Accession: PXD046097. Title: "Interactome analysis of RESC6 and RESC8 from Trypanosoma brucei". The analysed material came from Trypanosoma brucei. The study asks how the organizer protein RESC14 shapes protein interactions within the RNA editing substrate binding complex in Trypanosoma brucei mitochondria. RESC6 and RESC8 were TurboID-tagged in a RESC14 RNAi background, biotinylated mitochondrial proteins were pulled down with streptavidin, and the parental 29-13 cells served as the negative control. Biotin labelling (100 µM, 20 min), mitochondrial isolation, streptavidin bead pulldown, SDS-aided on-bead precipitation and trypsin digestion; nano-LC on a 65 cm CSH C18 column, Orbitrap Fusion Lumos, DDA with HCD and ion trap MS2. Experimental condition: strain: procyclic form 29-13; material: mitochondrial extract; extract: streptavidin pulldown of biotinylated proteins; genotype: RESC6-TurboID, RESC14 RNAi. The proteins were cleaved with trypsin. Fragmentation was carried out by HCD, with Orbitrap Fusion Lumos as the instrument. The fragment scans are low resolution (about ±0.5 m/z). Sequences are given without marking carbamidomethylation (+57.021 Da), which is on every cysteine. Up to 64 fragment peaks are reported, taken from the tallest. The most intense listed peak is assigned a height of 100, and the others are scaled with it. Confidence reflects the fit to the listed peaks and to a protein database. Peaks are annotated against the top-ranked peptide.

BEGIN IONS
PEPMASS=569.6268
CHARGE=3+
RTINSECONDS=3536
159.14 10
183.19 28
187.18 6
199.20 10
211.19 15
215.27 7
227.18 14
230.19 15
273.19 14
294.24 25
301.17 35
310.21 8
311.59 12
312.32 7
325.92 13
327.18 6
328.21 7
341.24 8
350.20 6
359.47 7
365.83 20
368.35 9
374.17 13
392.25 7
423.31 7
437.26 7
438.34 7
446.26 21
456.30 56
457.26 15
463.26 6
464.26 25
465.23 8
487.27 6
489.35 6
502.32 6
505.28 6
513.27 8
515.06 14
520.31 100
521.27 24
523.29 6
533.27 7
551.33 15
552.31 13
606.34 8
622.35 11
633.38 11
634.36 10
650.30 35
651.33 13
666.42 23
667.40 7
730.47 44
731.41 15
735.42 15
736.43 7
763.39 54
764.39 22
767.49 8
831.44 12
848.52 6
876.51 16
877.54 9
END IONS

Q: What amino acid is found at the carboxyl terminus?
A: K, lysine.

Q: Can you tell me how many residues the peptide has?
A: Length: 13 residues.

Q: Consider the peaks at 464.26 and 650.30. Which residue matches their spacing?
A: The separation is 186.04, consistent with tryptophan (W) at residue mass 186.08.

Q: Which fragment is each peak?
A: 294.24: y_2 | 423.31: y_3 | 520.31: y_4 | 633.38: y_5 | 730.47: y_6 | 365.83: y_6^2 | 831.44: y_7 | 301.17: b_2 | 464.26: b_3 | 650.30: b_4 | 325.92: b_4^2 | 763.39: b_5 | 876.51: b_6 | 489.35: b_7^2 | 502.32: y_4-H2O | 446.26: b_3-H2O | 273.19: a_2 | 735.42: a_5 | 622.35: y_10^2 or a_4 | 159.14: Imm-W | 465.23: b_3 13C | 521.27: y_4 13C | 651.33: b_4 13C | 731.41: y_6 13C | 764.39: b_5 13C | 877.54: b_6 13C

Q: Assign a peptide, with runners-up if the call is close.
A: HYYWLLTPLPEM[Oxidation]K
Confidence: almost certain, 99%

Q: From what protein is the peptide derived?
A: Complex 1 LYR protein domain-containing protein (Tb10.61.1790, Q388C0), residues 210 to 222.

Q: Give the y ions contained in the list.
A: y2, y3, y4, y5, y6 and y7.